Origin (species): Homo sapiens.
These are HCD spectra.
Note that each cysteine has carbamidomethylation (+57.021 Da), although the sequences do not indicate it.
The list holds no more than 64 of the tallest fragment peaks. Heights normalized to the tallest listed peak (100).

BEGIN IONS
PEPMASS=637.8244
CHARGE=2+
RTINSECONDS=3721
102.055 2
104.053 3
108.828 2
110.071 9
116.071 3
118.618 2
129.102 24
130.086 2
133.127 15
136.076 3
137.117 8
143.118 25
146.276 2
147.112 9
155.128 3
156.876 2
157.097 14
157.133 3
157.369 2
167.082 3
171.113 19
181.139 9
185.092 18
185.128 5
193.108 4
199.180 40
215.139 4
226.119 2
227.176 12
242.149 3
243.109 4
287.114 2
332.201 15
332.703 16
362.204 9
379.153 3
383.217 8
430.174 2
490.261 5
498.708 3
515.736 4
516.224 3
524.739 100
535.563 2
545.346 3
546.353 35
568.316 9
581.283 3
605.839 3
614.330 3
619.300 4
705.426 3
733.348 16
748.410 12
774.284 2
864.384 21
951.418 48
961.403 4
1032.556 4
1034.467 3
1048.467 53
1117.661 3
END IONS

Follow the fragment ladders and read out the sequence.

Charge 2+ and m/z 637.8244 put the neutral mass of the precursor at 1273.634 Da.

y ladder, read from the C-terminal end, beginning with water plus a proton (19.018):
y1 147.112: +128.094 = K
y3 362.204: +215.092 = a gap that could be N + T, or Q + S
y4 490.261: +128.057 = Q
y5 619.300: +129.039 = E
y6 733.348: +114.048 = N
y7 864.384: +131.036 = M
y8 951.418: +87.034 = S
y9 1048.467: +97.049 = P
Delta mass, final y ion to intact peptide (MH+): 226.17 = possibly L/I + L/I

That gives <226.17>PSMNEQ<215.092>K; these steps do not settle the rest.

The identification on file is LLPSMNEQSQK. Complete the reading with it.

226.17: LL, 226.168 by calculation
215.092: SQ, 215.091 by calculation
Its calculated mass is 1273.634 Da, and the precursor gives 1273.634.

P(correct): 0.99
Annotation: 102.055: E immonium; 104.053: M immonium; 129.102: y1-H2O; 130.086: y1-NH3; 147.112: y1; 157.097: internal PS-CO; 167.082: internal PS-H2O; 185.092: internal PS; 199.180: a2; 227.176: b2; 362.204: y3; 430.174: internal PSMN; 490.261: y4; 515.736: y9-H2O^2; 516.224: y9-NH3^2; 524.739: y9^2; 581.283: y10^2; 619.300: y5; 733.348: y6; 864.384: y7; 951.418: y8; 1048.467: y9